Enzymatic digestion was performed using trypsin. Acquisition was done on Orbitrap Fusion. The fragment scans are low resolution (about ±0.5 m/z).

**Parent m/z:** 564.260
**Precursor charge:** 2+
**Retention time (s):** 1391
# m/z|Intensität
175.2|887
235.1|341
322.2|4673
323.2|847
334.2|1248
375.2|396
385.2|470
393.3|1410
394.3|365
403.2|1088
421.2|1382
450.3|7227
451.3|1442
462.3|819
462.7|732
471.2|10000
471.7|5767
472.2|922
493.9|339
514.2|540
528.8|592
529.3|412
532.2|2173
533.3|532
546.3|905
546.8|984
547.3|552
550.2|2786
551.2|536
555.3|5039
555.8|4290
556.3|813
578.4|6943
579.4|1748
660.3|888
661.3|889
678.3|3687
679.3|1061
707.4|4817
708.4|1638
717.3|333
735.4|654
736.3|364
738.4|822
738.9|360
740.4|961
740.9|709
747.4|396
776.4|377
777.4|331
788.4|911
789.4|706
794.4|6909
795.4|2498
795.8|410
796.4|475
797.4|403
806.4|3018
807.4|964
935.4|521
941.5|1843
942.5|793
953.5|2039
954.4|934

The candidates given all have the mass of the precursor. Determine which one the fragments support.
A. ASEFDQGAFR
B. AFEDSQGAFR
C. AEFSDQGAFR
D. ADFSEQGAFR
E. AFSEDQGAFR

ADFSEQGAFR, option D.

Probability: 0.99
Fragment annotation:
| m/z | ion |
|---|---|
| 471.2 | y8++ |
| 450.3 | y4 |
| 578.4 | y5 |
| 794.4 | y7 |
| 555.3 | parent-H2O++ |
| 707.4 | y6 |
| 322.2 | y2 |
| 678.3 | b6 |
| 806.4 | b8 |
| 550.2 | b5 |
| 795.4 | y7 13C |
| 532.2 | b5-H2O |
| 953.5 | b9 |
| 941.5 | y8 |
| 579.4 | y5 13C |
| 708.4 | y6 13C |
| 451.3 | y4 13C |
| 393.3 | y3 |
| 421.2 | b4 |
| 334.2 | b3 |
| 403.2 | b4-H2O |
| 679.3 | b6 13C |
| 807.4 | b8 13C |
| 954.4 | b9 13C |
| 788.4 | b8-H2O |
| 661.3 | b6-NH3 |
| 660.3 | b6-H2O |
| 175.2 | y1 |
| 942.5 | y8 13C |
| 735.4 | b7 |
| 528.8 | y9++ |
| 551.2 | b5 13C |
| 935.4 | b9-H2O |
| 375.2 | y3-H2O |
| 776.4 | y7-H2O |
| 394.3 | y3 13C |
| 736.3 | b7 13C |
| 717.3 | b7-H2O |